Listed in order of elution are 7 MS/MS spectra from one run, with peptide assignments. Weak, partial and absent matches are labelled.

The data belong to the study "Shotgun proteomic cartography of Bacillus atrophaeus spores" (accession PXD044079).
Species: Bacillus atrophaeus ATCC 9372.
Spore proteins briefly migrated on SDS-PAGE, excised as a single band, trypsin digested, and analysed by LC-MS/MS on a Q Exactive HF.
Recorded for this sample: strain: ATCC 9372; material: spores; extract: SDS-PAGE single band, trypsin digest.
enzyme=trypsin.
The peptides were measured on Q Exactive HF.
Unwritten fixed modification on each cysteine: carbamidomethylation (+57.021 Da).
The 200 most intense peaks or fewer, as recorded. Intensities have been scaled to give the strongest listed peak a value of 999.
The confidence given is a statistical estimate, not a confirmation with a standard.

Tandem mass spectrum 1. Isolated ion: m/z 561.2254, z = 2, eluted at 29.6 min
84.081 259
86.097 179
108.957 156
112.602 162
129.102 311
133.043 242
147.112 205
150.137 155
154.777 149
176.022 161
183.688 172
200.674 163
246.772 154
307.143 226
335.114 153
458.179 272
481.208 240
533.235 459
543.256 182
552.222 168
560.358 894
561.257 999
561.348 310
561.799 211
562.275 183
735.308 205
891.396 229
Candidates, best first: {"CPEAMPECK": "confident, 98%"}
Elemental formula: C44H72N12O16S3
Mass error: +1.0 ppm
Share of listed intensity explained: 32%
Backbone bonds with an ion: 5 of 8
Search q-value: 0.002
Organism: Bacillus atrophaeus
Fragment annotation: 84.08 K-NH3 immonium, 129.10 y1-H2O, 133.04 a1, 147.11 y1, 307.14 y2, 481.21 y8(2+), 533.24 y4, 552.22 p-H2O(2+), 735.31 y6

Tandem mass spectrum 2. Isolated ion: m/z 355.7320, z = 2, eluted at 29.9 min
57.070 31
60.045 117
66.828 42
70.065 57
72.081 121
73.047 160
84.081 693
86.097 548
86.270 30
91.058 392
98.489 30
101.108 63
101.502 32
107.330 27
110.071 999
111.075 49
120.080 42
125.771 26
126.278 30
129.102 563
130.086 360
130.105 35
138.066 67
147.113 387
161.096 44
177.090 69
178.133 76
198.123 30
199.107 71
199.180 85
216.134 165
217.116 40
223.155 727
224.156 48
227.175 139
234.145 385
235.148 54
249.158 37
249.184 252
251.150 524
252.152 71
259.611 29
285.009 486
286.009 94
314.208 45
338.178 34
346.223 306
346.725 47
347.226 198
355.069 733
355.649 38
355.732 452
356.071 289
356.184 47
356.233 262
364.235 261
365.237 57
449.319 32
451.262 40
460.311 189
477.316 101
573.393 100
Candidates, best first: unidentified

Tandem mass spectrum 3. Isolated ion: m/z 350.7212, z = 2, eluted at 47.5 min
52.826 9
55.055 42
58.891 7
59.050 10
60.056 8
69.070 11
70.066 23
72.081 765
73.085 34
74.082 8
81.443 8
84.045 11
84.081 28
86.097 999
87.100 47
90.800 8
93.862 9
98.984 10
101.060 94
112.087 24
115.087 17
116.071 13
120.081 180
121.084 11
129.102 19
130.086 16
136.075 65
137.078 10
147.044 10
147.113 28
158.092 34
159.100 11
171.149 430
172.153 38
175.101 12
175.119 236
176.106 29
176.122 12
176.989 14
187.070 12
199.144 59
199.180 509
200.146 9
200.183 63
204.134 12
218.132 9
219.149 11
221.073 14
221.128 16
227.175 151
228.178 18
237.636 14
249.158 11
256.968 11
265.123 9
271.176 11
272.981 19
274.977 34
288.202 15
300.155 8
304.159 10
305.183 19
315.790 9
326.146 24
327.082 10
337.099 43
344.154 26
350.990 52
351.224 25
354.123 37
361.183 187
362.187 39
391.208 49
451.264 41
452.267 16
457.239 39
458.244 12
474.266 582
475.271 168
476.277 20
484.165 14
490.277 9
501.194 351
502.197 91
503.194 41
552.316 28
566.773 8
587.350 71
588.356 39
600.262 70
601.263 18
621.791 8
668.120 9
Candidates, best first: not identified

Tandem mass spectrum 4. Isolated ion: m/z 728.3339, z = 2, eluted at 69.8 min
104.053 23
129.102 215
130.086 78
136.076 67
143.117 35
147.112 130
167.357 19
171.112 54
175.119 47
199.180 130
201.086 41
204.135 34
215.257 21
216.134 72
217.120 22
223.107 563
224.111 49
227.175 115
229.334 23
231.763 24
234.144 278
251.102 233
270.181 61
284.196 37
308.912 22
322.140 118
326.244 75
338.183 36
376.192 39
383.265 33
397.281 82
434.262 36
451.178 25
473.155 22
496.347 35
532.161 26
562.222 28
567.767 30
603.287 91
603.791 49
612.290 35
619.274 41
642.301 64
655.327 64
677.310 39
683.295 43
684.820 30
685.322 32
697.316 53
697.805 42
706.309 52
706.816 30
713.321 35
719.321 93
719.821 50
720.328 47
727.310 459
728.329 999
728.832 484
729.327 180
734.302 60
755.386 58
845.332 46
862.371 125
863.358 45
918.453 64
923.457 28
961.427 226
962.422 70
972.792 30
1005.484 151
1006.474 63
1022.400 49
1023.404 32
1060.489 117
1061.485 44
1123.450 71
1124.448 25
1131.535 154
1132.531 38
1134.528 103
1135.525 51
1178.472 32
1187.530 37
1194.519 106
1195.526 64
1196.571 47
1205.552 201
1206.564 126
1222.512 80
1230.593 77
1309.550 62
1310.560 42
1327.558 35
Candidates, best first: unassigned
Several fragments fit a peptide of similar m/z: LIVAVVQDQDSNR/2 at m/z 728.89, with 175.12 y1, 227.18 b2, 326.24 b3, 376.19 y3, 397.28 b4, 496.35 b5, 734.30 y6, 862.37 y7, 961.43 y8, 1131.54 y10

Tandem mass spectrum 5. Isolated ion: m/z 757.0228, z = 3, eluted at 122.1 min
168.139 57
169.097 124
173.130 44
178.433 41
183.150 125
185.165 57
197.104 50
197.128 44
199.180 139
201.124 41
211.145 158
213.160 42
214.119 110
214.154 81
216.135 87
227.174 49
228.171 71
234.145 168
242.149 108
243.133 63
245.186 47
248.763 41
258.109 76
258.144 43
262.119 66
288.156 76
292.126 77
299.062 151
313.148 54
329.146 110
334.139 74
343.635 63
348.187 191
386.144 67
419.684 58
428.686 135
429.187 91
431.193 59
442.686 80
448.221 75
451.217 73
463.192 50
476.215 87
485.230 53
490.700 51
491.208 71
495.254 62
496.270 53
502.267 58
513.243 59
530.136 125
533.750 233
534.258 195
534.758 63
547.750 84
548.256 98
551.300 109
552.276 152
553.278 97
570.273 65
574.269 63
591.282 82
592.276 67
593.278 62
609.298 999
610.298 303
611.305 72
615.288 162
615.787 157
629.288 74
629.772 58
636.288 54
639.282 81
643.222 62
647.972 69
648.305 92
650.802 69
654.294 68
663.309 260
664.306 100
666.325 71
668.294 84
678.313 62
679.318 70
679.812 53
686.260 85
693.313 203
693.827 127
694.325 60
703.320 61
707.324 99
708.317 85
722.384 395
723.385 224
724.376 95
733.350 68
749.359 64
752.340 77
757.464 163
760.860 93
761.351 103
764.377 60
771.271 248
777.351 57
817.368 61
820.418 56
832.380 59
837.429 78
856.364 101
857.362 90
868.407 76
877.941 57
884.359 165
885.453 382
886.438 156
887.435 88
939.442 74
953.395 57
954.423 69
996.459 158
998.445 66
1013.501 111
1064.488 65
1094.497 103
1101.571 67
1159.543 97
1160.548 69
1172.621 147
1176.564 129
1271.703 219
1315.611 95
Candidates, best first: not identified

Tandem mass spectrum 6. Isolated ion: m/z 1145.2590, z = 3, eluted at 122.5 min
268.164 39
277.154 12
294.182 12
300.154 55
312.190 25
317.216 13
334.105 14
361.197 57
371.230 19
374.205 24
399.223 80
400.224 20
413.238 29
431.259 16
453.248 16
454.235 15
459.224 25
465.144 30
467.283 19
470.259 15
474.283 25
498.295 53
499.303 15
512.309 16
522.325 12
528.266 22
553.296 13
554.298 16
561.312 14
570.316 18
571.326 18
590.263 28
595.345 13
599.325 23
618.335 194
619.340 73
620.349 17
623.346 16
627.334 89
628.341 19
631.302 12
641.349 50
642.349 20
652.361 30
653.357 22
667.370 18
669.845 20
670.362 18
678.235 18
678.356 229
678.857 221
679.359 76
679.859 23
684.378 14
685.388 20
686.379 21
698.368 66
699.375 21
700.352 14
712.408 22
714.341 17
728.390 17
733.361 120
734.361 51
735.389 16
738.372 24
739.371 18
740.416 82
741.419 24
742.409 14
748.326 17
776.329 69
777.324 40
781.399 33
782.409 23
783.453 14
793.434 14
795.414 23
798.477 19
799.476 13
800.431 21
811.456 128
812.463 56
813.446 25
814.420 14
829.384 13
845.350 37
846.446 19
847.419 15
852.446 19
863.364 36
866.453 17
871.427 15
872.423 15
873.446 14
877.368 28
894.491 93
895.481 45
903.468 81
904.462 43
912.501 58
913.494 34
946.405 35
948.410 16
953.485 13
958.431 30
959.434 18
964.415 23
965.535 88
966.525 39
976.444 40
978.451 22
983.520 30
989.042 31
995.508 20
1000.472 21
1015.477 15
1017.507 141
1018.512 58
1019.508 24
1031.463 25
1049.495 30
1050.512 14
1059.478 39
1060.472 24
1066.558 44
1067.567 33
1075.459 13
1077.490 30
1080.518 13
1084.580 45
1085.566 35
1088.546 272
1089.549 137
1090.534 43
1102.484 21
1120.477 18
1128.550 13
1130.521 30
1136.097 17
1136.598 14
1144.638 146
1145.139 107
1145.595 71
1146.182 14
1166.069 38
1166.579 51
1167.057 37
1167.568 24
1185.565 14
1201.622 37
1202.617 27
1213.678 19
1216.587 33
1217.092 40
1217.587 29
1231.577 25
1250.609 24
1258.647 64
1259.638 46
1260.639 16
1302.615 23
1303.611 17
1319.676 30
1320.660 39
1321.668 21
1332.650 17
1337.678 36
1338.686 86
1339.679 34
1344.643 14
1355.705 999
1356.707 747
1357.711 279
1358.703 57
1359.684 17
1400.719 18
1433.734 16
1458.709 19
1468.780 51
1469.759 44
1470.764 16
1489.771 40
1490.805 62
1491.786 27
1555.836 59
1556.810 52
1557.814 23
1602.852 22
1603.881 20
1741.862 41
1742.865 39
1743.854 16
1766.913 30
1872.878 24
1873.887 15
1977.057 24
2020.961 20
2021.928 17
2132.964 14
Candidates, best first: no peptide assigned

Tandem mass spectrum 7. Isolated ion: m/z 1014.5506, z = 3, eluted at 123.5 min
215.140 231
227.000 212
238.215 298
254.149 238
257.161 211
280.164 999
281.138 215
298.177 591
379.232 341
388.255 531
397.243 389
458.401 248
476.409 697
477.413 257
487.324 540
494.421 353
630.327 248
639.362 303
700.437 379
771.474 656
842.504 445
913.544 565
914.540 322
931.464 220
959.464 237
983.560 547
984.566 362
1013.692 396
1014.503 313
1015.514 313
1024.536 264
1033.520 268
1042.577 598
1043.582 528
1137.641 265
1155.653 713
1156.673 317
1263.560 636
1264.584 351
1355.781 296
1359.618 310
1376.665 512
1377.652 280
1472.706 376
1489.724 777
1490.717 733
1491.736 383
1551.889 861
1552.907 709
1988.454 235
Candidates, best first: unidentified
Several fragments fit a peptide of similar m/z: IGMTQVFAENGDLIPVTVIEAAANVVLQK/3 at m/z 1014.21, with 388.26 y3, 487.32 y4, 630.33 b6, 700.44 y6, 771.47 y7, 842.50 y8, 913.54 y9, 1263.56 b12, 1355.78 y13